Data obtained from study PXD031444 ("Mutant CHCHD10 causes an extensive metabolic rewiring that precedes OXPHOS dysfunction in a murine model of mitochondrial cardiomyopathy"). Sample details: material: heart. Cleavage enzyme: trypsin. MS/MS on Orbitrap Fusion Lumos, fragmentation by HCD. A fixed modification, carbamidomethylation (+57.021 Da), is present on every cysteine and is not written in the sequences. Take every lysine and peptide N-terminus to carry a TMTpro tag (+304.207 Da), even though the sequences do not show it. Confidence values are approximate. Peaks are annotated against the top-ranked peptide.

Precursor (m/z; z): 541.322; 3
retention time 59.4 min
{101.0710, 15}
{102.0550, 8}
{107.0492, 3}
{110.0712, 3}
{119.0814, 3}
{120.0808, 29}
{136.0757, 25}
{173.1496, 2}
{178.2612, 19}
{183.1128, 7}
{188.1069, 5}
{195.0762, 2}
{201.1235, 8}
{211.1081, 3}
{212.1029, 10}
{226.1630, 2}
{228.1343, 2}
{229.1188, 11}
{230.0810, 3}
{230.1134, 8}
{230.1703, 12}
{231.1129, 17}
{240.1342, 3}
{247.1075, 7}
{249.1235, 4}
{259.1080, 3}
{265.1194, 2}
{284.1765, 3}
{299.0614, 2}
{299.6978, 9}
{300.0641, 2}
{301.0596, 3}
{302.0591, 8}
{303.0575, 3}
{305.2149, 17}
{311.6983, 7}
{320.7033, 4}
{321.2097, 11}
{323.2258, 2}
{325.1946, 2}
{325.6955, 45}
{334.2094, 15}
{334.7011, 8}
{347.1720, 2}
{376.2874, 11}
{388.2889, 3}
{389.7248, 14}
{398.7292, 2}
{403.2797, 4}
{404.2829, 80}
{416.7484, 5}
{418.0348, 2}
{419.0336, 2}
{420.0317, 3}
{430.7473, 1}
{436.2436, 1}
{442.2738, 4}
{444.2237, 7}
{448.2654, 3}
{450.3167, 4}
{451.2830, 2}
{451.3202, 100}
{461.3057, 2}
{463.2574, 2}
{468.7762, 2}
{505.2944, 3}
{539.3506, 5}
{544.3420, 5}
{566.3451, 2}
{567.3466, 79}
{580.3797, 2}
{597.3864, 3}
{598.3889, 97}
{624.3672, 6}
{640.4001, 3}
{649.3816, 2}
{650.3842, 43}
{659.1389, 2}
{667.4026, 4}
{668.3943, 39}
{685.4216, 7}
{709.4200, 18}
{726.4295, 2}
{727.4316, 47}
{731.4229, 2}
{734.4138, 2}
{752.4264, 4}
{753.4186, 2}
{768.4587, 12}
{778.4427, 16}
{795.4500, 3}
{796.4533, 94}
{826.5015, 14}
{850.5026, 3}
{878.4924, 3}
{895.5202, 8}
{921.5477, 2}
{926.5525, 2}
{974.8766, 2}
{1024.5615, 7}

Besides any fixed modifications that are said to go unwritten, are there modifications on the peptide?
No, none to report.

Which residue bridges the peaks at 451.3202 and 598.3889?
The distance between the peaks is 147.0687, which fits the residue mass of phenylalanine (F), 147.0684.

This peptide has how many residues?
8 residues in total.

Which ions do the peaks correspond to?
imm. Q 101.0710
imm. E 102.0550
imm. F 120.0808
imm. Y 136.0757
VE-CO internal 201.1235
VE-H2O internal 211.1081
TQ-H2O internal 212.1029
y1²⁺ 226.1630
QV internal 228.1343
VE internal 229.1188
TQ internal 230.1134
YT-H2O internal 247.1075
YT internal 265.1194
y2²⁺ 299.6978
cleaved tag 305.2149
a1 376.2874
b1 404.2829
y1 451.3202
y5-H2O²⁺ 468.7762
a2 539.3506
b2 567.3466
y2-H2O 580.3797
y2 598.3889
a3 640.4001
b3-H2O 650.3842
b3 668.3943
y3-H2O 709.4200
y3 727.4316
a4 768.4587
b4-H2O 778.4427
b4 796.4533
y4 826.5015
b5-NH3 878.4924
b5 895.5202
b6 1024.5615

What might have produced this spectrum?
VYTQVEFK
Match confidence: 99%
Other possibilities: n/a